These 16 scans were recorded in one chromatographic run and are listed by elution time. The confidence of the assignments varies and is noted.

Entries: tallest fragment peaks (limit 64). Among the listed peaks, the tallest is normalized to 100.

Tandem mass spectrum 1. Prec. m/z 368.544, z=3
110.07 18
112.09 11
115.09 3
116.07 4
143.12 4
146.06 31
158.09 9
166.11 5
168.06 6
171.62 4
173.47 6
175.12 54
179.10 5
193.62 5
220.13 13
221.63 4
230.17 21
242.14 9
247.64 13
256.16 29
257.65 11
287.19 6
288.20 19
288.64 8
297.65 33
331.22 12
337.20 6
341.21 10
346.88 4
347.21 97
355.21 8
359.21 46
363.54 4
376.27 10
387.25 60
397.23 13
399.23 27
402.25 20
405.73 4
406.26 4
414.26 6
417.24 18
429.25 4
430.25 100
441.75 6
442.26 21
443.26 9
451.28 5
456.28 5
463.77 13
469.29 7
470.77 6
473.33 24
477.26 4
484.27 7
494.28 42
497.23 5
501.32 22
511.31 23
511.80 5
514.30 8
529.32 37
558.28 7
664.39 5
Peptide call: (+229.16)-EAVPM(+15.99)RR
Match confidence: very low, 30%
Alternatives: none of these - medium, 70%
Fragment annotation:
112.09: imm R-NH3
158.09: y1-NH3
166.11: y2++
175.12: y1
230.17: tag ion
331.22: y2
347.21: prec-CH4SO+++
359.21: b1
402.25: a2
414.26: y3-CH4SO
430.25: b2
501.32: a3
511.31: b3-H2O
529.32: b3
558.28: y4-NH3

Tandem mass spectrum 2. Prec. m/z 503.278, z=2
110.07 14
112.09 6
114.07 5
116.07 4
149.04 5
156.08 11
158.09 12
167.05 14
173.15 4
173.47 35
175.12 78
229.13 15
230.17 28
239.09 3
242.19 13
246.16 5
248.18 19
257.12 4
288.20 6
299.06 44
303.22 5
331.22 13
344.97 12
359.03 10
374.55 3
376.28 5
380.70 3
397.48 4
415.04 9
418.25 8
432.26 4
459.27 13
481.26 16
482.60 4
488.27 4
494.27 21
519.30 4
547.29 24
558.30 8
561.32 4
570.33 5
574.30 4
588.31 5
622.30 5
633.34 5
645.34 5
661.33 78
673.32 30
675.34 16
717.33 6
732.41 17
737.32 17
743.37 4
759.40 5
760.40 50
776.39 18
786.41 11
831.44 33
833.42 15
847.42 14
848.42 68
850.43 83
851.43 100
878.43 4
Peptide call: (+42.01)-RFLDSVAR
Match confidence: very low, 30%
Alternatives: none of these - medium, 70%
Fragment annotation:
112.09: imm R-NH3
158.09: y1-NH3
175.12: y1
229.13: y2-NH3
246.16: y2
380.70: b6++
432.26: y4
459.27: b3
494.27: prec-H2O++
547.29: y5
574.30: b4
633.34: a5
661.33: b5
743.37: b6-NH3
760.40: b6
831.44: b7

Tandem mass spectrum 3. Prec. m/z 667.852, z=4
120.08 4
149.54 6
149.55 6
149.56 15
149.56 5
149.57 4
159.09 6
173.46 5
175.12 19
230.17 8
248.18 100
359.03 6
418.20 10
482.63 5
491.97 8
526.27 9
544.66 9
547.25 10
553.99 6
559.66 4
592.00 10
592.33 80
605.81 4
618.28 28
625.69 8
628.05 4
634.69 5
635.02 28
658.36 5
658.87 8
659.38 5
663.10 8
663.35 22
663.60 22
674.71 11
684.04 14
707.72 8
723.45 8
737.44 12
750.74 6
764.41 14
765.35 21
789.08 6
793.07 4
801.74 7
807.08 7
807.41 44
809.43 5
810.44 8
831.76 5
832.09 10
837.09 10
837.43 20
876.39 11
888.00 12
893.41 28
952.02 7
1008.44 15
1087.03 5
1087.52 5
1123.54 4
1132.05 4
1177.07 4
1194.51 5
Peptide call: unidentified

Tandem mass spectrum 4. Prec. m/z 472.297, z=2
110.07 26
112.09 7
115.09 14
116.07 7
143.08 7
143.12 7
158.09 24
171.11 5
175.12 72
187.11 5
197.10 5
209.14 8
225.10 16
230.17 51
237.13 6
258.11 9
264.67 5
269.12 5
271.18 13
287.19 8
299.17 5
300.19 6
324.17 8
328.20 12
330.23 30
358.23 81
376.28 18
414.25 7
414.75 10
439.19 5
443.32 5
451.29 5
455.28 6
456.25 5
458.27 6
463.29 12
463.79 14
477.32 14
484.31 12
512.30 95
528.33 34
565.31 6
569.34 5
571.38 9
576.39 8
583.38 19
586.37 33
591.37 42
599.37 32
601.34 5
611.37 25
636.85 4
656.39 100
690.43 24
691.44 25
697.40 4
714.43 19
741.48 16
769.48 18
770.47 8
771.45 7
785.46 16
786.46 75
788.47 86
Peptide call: (+229.16)-QLGAGLR
Match confidence: medium, 65%
Alternatives: none of these - very low, 35%
Fragment annotation:
112.09: imm R-NH3
158.09: y1-NH3
175.12: y1
230.17: tag ion
271.18: y2-NH3
299.17: int LGAG
328.20: y3-NH3
330.23: a1
358.23: b1
443.32: a2
456.25: y5-NH3
463.29: prec-H2O++
463.79: prec-NH3++
528.33: b3
569.34: y6-NH3
571.38: a4
586.37: y6
599.37: b4
656.39: b5
Probably mixed in: (+229.16)-GAPGVAADVSHVNTK(+229.16) (4+, m/z 471.02): y1 376.28, b3 455.28, y2 477.32, b4 512.30, y3 591.37, b5 611.37, y4 690.43

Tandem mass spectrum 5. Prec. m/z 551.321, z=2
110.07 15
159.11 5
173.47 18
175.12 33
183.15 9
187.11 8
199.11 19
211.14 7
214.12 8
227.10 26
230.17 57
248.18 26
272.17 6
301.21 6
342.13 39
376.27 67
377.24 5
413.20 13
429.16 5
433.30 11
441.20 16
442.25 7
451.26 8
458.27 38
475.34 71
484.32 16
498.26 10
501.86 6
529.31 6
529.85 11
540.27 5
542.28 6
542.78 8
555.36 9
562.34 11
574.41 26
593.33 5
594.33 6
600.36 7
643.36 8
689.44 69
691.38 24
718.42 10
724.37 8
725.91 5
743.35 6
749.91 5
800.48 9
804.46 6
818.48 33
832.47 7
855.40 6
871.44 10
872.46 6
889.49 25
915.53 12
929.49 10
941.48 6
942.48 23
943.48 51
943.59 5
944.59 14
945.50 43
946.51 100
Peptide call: unidentified

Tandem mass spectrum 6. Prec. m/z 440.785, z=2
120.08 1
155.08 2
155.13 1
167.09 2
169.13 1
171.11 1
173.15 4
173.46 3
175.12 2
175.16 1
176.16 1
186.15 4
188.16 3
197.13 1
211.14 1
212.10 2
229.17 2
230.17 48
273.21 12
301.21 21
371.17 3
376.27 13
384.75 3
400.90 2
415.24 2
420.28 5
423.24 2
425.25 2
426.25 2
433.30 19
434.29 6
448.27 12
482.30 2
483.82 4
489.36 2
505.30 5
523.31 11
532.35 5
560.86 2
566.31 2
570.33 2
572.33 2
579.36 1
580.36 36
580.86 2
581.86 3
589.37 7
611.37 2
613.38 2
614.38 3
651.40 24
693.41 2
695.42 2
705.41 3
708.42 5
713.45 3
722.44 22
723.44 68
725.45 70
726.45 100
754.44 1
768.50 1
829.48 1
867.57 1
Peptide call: not identified

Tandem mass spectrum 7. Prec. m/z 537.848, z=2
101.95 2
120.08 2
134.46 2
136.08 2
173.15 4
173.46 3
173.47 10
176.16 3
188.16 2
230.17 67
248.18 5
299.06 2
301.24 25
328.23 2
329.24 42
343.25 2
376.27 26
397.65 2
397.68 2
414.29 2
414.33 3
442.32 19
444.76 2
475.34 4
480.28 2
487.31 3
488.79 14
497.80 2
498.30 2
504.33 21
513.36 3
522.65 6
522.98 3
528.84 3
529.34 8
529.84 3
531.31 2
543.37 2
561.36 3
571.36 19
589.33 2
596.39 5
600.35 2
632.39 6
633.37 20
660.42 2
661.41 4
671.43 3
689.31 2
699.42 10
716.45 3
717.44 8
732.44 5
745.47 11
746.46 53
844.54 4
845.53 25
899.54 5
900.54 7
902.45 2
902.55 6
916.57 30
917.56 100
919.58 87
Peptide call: no reliable match

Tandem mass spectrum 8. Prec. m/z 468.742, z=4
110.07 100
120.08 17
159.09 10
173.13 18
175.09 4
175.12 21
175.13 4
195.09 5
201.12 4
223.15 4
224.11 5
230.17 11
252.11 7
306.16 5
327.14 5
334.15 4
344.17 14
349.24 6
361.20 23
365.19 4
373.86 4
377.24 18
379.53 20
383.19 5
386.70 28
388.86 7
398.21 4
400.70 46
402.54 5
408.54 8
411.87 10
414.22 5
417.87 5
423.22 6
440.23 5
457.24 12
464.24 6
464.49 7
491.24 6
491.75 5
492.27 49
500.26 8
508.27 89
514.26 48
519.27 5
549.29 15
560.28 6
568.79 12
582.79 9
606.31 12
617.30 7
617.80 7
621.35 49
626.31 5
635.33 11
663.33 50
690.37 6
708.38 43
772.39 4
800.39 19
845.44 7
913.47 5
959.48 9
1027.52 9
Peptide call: unknown

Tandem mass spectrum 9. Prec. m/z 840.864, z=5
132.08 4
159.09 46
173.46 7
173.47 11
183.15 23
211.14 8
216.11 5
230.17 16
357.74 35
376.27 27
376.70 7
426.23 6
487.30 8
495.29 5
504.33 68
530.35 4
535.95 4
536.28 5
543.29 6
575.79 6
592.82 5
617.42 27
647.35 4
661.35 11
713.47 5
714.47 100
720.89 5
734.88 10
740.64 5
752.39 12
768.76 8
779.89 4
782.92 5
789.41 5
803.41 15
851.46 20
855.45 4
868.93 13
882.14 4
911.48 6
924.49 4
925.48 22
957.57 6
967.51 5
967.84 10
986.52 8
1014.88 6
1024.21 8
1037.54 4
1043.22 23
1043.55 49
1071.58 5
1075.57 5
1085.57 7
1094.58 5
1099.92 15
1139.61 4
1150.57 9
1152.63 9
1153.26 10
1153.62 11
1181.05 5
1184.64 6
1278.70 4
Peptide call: unidentified

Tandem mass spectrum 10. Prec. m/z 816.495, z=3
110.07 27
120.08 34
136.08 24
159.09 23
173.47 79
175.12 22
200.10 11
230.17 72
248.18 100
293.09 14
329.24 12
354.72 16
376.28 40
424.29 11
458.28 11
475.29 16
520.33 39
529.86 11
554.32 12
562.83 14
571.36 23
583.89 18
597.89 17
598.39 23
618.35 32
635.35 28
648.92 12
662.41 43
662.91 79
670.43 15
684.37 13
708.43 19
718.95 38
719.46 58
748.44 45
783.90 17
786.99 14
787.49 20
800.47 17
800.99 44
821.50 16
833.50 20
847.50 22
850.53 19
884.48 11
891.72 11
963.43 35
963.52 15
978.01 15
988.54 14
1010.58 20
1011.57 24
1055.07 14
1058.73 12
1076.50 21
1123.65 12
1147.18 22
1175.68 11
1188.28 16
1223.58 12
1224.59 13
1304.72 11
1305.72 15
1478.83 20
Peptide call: none found

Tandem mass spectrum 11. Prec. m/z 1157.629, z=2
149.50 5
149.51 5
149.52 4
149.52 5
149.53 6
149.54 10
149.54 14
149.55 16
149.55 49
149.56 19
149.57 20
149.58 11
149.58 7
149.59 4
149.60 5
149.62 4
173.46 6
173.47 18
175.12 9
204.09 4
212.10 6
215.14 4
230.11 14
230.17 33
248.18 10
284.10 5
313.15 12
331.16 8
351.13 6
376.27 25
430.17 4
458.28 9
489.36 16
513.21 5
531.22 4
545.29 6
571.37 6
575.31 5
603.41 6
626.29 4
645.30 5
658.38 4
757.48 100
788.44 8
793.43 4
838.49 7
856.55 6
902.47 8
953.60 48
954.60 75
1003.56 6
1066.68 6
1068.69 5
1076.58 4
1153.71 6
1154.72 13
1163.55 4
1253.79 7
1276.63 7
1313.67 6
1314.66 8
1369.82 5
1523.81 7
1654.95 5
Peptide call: no confident match

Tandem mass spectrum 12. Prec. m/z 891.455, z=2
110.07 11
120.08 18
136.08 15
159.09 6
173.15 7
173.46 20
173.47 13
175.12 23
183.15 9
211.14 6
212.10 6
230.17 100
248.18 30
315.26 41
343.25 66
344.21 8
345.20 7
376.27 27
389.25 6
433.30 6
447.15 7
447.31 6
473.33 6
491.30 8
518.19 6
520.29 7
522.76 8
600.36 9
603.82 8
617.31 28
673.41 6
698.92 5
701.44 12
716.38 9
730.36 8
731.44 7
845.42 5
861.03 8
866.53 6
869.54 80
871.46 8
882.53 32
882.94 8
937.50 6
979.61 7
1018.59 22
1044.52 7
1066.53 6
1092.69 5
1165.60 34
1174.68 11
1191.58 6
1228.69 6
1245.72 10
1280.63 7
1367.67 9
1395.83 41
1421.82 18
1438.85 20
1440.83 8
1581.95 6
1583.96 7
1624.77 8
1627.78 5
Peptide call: unassigned

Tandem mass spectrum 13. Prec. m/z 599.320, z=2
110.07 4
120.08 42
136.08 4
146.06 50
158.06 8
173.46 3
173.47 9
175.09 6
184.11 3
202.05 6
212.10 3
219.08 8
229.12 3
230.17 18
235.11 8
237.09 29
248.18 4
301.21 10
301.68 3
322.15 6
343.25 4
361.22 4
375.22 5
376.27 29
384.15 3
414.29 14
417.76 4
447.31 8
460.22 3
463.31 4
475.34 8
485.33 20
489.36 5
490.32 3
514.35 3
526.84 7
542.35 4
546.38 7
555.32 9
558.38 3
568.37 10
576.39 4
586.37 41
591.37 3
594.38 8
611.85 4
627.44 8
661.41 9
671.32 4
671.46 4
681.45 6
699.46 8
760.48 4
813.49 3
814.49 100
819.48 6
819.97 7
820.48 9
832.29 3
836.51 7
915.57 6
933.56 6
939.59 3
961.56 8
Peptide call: not identified

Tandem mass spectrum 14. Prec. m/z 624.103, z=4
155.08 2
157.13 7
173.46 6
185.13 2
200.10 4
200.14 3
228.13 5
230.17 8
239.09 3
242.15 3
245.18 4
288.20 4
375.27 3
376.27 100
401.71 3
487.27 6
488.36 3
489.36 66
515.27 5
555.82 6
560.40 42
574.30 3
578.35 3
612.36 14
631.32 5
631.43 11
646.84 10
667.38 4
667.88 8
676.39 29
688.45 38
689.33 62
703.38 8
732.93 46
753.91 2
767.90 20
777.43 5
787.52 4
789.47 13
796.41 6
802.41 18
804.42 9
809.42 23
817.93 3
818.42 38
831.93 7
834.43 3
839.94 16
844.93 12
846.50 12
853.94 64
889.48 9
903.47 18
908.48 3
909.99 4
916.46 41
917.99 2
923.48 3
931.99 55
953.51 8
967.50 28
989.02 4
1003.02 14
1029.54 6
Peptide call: unknown

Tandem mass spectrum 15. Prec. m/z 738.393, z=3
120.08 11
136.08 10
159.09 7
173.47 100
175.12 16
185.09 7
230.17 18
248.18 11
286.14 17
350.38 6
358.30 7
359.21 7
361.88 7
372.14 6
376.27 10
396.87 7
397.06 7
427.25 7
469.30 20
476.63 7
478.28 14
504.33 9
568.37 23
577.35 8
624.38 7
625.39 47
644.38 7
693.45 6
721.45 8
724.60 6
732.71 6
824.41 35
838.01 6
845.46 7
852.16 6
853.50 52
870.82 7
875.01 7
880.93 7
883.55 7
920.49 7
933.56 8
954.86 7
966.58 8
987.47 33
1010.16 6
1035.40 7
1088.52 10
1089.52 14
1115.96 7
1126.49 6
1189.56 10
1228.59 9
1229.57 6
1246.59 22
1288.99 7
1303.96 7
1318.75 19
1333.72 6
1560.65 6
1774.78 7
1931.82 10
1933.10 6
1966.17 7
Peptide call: no reliable match
A peptide near this m/z would explain some peaks: (+229.16)-APAVGIDLGTTYSC(+57.02)VGVFR (3+, m/z 738.06): y1 175.12, b3 469.30, y4 478.28, b4 568.37, y5 577.35, b5 625.39, y7 824.41, b7 853.50, b8 966.58, y8 987.47, y9 1088.52, y10 1189.56, y11 1246.59

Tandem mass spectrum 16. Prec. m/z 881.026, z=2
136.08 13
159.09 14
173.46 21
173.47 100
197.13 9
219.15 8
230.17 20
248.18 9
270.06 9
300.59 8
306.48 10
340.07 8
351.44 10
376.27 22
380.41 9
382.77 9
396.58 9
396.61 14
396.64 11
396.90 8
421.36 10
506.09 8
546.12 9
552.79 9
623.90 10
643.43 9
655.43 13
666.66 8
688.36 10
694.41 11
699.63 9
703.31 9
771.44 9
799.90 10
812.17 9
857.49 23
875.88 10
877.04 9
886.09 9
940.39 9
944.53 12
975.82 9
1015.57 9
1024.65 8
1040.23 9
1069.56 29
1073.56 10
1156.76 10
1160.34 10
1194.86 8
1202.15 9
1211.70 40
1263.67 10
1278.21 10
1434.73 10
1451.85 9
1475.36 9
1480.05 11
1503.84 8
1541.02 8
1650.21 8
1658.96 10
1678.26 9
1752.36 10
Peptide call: unidentified

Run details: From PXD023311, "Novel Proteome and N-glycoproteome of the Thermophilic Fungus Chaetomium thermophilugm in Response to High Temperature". Material from Thermochaetoides thermophila was analysed. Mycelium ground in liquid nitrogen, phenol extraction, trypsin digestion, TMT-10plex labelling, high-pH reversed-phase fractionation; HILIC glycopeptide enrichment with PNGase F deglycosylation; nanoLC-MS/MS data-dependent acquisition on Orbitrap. Sample conditions: strain: CGMCC 3.17990; material: mycelium; medium: CCM medium; time: 3 days growth; temperature: 30, 50 and 55 °C mixed in one TMT set; fraction: 3. Protease used: trypsin. Mass spectrometer: Q Exactive Plus. Fragmentation method: HCD.